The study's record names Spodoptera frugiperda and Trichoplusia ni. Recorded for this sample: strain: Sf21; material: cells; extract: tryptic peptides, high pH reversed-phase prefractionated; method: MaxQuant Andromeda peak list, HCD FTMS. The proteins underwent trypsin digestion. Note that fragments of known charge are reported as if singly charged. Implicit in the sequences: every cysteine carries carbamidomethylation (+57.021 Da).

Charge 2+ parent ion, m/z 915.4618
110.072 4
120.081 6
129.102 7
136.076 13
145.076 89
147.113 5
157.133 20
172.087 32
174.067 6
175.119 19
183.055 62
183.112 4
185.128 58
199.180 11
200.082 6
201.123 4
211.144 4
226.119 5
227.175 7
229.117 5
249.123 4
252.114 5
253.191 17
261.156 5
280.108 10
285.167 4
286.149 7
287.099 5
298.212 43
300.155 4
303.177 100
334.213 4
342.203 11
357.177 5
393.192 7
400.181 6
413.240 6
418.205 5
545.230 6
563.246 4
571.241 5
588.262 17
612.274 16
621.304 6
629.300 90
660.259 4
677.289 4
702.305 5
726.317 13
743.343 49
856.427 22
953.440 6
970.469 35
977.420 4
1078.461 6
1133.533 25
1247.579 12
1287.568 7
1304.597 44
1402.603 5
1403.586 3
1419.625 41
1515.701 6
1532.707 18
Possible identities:
1) LAILN[Deamidated]GNYNLNPNDQR (confidence 99%)
Molecular formula: C78H124N24O27 | Theoretical neutral mass: 1828.9068 Da | Bonds covered: 13 of 15 | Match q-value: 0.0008 | Neutral mass: 1828.909 Da | Order not fixed by the main ion series: L1-A2, P12-N13
Interpreted peaks: 303.177: y2, 629.300: y5, 185.128: b2, 743.343: y6, 1304.597: y11, 298.212: b3, 1419.625: y12, 970.469: y8, 1133.533: y9, 856.427: y7, 157.133: a2, 175.119: y1, 1532.707: y13, 612.274: y5-NH3, 726.317: y6-NH3, 136.076: immonium Y, 1247.579: y10, 342.203: internal-ILN[Deamidated], 199.180: internal-IL-CO, 1287.568: y11-NH3, 227.175: internal-IL, 286.149: y2-NH3, 400.181: internal-LN[Deamidated]GN, 953.440: y8-NH3, 413.240: internal-AILN[Deamidated], 229.117: internal-LN[Deamidated], 1402.603: y12-NH3, 418.205: y3, 287.099: internal-N[Deamidated]GN, 285.167: y2-H2O, 201.123: internal-LN[Deamidated]-CO